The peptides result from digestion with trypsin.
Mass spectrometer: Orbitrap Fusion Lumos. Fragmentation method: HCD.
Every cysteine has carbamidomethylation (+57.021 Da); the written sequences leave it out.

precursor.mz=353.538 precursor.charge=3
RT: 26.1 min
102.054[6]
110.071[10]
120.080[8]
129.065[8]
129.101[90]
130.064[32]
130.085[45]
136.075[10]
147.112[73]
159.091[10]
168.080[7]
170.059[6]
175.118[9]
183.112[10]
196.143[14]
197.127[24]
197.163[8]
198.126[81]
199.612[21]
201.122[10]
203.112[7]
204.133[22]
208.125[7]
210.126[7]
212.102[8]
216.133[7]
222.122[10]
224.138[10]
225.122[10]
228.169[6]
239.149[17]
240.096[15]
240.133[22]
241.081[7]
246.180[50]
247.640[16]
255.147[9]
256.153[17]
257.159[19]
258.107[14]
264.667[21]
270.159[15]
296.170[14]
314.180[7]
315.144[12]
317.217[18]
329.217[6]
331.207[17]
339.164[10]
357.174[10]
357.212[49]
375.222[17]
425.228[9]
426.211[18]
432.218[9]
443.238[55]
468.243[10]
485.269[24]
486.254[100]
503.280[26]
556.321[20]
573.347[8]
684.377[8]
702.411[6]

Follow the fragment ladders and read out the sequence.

With m/z 353.538 and charge 3+, the precursor has a neutral mass of 1057.592 Da.

y series, C-terminal residue first, counted from water plus a proton (19.018):
y1 147.112: +128.094 = K
y2 246.180: +99.068 = V
y3 375.222: +129.042 = E
y4 503.280: +128.058 = Q
Remaining mass between the last y ion and MH+: 555.32 = a gap (residues unknown)

b ladder from the N-terminus, baseline proton = 1.007:
b2 257.159: +256.152 = a gap (could be K + Q, in either order)
b3 443.238: +186.079 = W
b4 556.321: +113.083 = L/I
b5 684.377: +128.056 = Q
Subtract the last b ion from the whole peptide (MH+, less water): 356.21 = a gap (residues unknown)

Combined: <256.152>WLQEVK. These steps give only the mass of each gap. Mass does not tell L from I, so L stands for either.

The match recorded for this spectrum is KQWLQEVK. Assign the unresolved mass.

256.152 Da is KQ, whose residues add up to 256.154.
The whole peptide comes to 1057.592 Da, against 1057.592 measured.

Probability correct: 0.99
Ions assigned:
102.054,Imm-E
120.080,b(2)-H2O^2
129.101,y(1)-H2O
130.085,y(1)-NH3
147.112,y(1)
159.091,Imm-W
222.122,b(3)^2
228.169,y(2)-H2O
239.149,b(2)-H2O
240.096,int(QE-H2O)
240.133,b(2)-NH3
246.180,y(2)
257.159,b(2)
258.107,int(QE)
315.144,int(QW)
339.164,int(QEV-H2O)
357.174,int(QEV)
357.212,y(3)-H2O
375.222,y(3)
425.228,b(3)-H2O
426.211,b(3)-NH3
443.238,b(3)
485.269,y(4)-H2O
486.254,y(4)-NH3
503.280,y(4)
556.321,b(4)
684.377,b(5)